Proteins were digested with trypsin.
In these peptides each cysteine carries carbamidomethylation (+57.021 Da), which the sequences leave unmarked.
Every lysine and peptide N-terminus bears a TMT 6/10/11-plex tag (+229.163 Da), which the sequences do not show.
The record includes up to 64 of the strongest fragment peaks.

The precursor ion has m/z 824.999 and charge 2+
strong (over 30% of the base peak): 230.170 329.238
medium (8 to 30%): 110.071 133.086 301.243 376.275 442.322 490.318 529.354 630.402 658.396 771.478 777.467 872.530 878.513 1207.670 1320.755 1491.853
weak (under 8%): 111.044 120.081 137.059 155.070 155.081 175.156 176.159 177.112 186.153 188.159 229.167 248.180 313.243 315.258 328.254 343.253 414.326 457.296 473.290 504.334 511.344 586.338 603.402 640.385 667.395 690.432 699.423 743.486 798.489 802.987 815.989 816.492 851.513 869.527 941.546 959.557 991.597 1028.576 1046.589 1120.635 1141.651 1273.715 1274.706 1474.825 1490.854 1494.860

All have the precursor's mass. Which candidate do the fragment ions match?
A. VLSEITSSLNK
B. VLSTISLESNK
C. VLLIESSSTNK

The answer is VLSEITSSLNK, option A. The counts of b and y ions that match are 19 for A, 11 for B and 7 for C.

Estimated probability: 0.99
Labelled peaks:
376.28	y1 +K
490.32	y2 +N
603.40	y3 +L
690.43	y4 +S
777.47	y5 +S
878.51	y6 +T
991.60	y7 +I
1120.64	y8 +E
1207.67	y9 +S
1320.76	y10 +L
329.24	b1 +V
442.32	b2 +L
529.35	b3 +S
658.40	b4 +E
771.48	b5 +I
872.53	b6 +T
959.56	b7 +S
1046.59	b8 +S
1273.72	b10 +LN
473.29	y2-NH3
511.34	b3-H2O
640.39	b4-H2O
941.55	b7-H2O
1028.58	b8-H2O
301.24	a1
414.33	a2
630.40	a4
743.49	a5
815.99	precursor-H2O++
230.17	whole tag
816.49	precursor-H2O++ isotope
Probable second peptide in the scan: LNEIVAIYQK, 2+, precursor 825.00. Ions: b2 457.30, y2 504.33, b3 586.34, y3 667.40, b4 699.42, b5 798.49, y5 851.51, b6 869.53